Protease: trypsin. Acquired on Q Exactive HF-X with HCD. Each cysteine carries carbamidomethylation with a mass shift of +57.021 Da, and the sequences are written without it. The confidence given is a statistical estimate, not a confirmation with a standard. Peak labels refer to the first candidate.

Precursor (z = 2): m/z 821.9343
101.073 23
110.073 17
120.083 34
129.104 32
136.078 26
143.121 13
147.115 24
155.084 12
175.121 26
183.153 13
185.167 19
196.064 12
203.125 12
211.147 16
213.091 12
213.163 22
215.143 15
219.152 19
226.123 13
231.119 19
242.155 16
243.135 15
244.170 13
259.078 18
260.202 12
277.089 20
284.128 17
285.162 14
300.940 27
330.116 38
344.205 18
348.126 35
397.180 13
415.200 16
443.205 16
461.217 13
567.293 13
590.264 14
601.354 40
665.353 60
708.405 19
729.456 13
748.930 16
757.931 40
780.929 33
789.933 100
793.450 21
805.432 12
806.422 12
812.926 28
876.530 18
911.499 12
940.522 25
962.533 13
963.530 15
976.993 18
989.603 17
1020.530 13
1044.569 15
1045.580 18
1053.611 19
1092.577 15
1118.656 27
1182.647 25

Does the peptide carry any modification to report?
Yes, report oxidation on M2 and oxidation on M12.

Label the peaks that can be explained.
y1 +R 175.121 | y5 665.353 | y6 +K 793.450 | y7 +F 940.522 | y8 +L 1053.611 | y9 +E 1182.647 | b2 +EM[+15.9949] 277.089 | b3 +A 348.126 | b4 +I 461.217 | b5 +E 590.264 | y5-CH4SO 601.354 | y6-CH4SO 729.456 | y8-CH4SO 989.603 | y9-CH4SO 1118.656 | b2-CH4SO 213.091 | b2-H2O 259.078 | b3-CH4SO 284.128 | b3-H2O 330.116 | b4-H2O 443.205 | parent-CH4SO^2 789.933 | parent-H2O^2 812.926 | F immonium 120.083

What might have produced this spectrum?
1. EM[+15.9949]AIELFKPFVM[+15.9949]R (99%)

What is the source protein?
DNA-directed RNA polymerase subunit beta' (rpoC, P77839, Brochothrix thermosphacta), residues 360 to 372.

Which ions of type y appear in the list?
y1, y5, y6, y7, y8 and y9.